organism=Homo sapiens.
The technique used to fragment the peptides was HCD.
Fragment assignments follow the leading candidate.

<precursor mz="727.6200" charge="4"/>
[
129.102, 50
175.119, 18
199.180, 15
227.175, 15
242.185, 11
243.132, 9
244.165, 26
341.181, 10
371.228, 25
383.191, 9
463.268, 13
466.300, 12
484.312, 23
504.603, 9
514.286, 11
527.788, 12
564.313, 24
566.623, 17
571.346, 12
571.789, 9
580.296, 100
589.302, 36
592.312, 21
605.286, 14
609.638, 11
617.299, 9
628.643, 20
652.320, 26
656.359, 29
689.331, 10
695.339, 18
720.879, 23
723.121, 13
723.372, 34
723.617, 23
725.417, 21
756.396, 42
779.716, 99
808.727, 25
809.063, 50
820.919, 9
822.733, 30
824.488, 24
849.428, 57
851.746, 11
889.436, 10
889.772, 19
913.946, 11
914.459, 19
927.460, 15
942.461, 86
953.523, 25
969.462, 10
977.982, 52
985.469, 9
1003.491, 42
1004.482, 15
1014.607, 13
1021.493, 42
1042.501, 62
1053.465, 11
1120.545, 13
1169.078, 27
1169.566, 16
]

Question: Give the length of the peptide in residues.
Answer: 28 residues.

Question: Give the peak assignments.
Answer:
m/z 175.119: y1
m/z 199.180: int. LL-CO
m/z 227.175: int. LL
m/z 242.185: b2
m/z 243.132: int. LE
m/z 341.181: int. SPGV
m/z 383.191: int. PGVE
m/z 463.268: y9++
m/z 466.300: b4-H2O
m/z 484.312: b4
m/z 504.603: y14+++
m/z 527.788: y10++
m/z 566.623: y16+++
m/z 571.346: b5
m/z 592.312: y11++
m/z 609.638: y17+++
m/z 628.643: y18+++
m/z 652.320: y19+++
m/z 656.359: y12++
m/z 695.339: y20+++
m/z 720.879: y13++
m/z 723.121: prec-H2O++++
m/z 723.372: prec-NH3++++
m/z 723.617: prec-NH3++++ isotope
m/z 725.417: b7
m/z 756.396: y14++
m/z 779.716: y23+++
m/z 808.727: y24+++
m/z 809.063: y24+++ isotope
m/z 820.919: y15++
m/z 824.488: b8
m/z 849.428: y16++
m/z 851.746: y25+++
m/z 889.436: y26+++
m/z 889.772: y26+++ isotope
m/z 913.946: y17++
m/z 927.460: b18++
m/z 942.461: y18++
m/z 953.523: b9
m/z 969.462: y19-NH3++
m/z 977.982: y19++
m/z 1042.501: y20++
m/z 1120.545: y22++
m/z 1169.078: y23++

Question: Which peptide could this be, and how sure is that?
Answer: KLLESPGVEAGEGEAEKEEAGAQGRPLR - 0.90

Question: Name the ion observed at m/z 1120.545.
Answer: The ion y22++ gives the peak at m/z 1120.545; it corresponds to the last 22 residues (GVEAGEGEAEKEEAGAQGRPLR), charge 2+.

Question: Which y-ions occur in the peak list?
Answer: y1, y9, y10, y11, y12, y13, y14, y15, y16, y17, y18, y19, y20, y22, y23, y24, y25 and y26.

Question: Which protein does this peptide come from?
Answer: Phostensin (PPP1R18, Q6NYC8), residues 364 to 391.